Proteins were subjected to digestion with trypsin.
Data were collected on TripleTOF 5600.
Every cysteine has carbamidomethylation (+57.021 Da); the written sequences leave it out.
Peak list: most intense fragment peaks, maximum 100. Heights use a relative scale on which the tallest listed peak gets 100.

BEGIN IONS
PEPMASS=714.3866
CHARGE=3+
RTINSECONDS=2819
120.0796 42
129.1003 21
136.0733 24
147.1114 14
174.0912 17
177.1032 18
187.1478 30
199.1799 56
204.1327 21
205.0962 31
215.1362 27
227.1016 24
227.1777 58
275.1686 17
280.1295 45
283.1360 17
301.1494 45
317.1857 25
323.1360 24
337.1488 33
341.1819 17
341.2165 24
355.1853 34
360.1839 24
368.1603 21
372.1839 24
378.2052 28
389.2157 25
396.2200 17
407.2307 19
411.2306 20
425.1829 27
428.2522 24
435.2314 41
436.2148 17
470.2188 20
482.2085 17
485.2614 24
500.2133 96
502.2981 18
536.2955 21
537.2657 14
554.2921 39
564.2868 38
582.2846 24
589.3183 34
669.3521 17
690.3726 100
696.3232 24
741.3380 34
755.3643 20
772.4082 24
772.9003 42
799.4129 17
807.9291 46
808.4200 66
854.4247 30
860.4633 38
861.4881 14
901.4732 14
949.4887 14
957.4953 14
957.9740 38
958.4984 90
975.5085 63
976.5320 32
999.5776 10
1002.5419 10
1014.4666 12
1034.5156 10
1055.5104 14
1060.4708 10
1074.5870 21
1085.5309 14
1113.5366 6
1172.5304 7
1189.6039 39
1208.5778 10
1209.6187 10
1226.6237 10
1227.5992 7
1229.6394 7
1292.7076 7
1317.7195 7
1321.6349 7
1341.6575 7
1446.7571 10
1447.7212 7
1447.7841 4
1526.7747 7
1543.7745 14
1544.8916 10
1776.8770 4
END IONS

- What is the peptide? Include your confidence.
  IINSVAPEKDVDGLTSINAGK
P(correct): 99%

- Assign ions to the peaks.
  147.1114: y1
204.1327: y2
275.1686: y3
389.2157: y4
502.2981: y5
690.3726: y7
975.5085: y10
1074.5870: y11
1189.6039: y12
1317.7195: y13
1446.7571: y14
1543.7745: y15
772.4082: y15^2
807.9291: y16^2
957.9740: y19^2
227.1777: b2
341.2165: b3
428.2522: b4
372.1839: y4-NH3
957.4953: y10-H2O
958.4984: y10-NH3
1526.7747: y15-NH3
799.4129: y16-NH3^2
949.4887: y19-NH3^2
411.2306: b4-NH3
199.1799: a2
301.1494: internal NSV

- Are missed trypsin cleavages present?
  After K9; 1 in total.

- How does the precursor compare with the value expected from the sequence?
  With a calculated m/z of 714.3865, the error comes to +0.2 ppm.